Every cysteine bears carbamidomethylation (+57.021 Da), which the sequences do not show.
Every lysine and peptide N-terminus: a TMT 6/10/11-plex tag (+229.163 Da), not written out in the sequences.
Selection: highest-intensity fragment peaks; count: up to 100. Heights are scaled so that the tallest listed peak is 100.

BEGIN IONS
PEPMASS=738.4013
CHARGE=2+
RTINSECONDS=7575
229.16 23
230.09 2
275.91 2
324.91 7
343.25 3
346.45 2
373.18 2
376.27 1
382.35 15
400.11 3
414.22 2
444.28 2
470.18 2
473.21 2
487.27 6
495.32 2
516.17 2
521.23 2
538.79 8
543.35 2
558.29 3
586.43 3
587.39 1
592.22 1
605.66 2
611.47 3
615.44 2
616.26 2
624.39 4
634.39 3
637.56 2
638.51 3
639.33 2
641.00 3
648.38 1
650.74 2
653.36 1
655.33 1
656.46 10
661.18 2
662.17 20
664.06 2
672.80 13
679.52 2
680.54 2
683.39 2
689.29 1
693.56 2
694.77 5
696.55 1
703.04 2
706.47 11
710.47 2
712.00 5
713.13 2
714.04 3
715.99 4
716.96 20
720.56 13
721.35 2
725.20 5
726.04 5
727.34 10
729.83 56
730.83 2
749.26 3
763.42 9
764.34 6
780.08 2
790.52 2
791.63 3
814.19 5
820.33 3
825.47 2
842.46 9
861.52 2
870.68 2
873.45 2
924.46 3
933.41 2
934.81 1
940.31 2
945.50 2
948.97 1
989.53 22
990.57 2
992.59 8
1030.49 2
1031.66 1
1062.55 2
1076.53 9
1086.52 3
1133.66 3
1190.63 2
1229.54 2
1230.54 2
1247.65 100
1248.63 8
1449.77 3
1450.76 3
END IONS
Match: ALEIADFSGNPL
Assignment confidence: almost certain
Theoretical neutral mass: 1474.7870 Da; Error: +0.7 ppm; Taxon: Homo sapiens; Precursor neutral mass: 1474.788 Da
Fragment annotation:
229.16,y2
343.25,y3
400.11,y4
487.27,y5
634.39,y6
749.26,y7
820.33,y8
414.22,b2
543.35,b3
656.46,b4
727.34,b5
842.46,b6
989.53,b7
1076.53,b8
1133.66,b9
1247.65,b10
382.35,y4-H2O
638.51,b4-H2O
1230.54,b10-NH3
729.83,precursor-H2O(2+)
639.33,b4-H2O 13C
990.57,b7 13C
1248.63,b10 13C

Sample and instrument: Sample: Homo sapiens. Protein cleavage by trypsin. These are CID spectra acquired on Orbitrap Fusion Lumos. Fragments were measured at unit resolution, so match them within 0.5 m/z.